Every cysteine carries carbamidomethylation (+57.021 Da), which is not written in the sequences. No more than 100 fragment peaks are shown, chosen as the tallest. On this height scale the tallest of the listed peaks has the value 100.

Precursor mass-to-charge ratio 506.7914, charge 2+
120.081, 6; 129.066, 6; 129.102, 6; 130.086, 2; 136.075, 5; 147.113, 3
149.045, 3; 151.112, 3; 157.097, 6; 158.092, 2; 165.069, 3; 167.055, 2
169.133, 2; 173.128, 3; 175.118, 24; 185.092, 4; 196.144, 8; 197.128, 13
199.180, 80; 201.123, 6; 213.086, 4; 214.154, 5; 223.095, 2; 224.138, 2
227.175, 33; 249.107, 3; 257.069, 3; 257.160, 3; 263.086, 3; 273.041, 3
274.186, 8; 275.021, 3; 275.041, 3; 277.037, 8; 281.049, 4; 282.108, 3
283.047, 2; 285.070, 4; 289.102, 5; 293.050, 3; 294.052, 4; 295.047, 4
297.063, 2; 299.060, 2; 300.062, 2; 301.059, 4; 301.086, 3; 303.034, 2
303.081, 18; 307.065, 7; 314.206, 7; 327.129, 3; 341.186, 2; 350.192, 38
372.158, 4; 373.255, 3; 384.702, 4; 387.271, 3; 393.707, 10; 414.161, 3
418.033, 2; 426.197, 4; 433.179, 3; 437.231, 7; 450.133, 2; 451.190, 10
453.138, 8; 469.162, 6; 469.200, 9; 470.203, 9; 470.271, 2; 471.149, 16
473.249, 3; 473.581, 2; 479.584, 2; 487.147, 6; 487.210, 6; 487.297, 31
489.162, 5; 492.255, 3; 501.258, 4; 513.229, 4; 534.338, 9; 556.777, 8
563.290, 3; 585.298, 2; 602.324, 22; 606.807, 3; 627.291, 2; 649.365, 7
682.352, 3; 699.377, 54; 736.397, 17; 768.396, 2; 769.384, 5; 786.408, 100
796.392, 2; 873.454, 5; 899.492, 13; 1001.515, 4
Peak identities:
- 175.12: y1 +R
- 274.19: y2 +V
- 373.26: y3 +V
- 487.30: y4 +N
- 602.32: y5 +D
- 699.38: y6 +P
- 350.19: y6²⁺
- 786.41: y7 +S
- 393.71: y7²⁺
- 899.49: y8 +L
- 227.18: b2 +LL
- 314.21: b3 +S
- 158.09: y1-NH3
- 257.16: y2-NH3
- 470.27: y4-NH3
- 585.30: y5-NH3
- 682.35: y6-NH3
- 341.19: y6-H2O²⁺
- 768.40: y7-H2O
- 769.38: y7-NH3
- 384.70: y7-H2O²⁺
- 199.18: a2
- 157.10: SP-CO internal
- 173.13: LS-CO internal
- 185.09: SP internal
- 201.12: LS internal
- 213.09: PD internal
- 327.13: PDN internal
- 414.16: SPDN internal
- 426.20: PDNV internal
Top candidate: LLSPDNVVR
Confidence: very high, 99%
PTMs: none
Elemental formula: C44H77N13O14
Cleavages seen: 8 of 8
Organism: Homo sapiens
Precursor neutral mass: 1011.568 Da
Cleavage: one end was not made by the enzyme
Order not shown by the fragments: none

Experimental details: In terms of species, the sample is from Homo sapiens. Proteolysis: trypsin. Instrument: Q Exactive HF; fragmentation: HCD.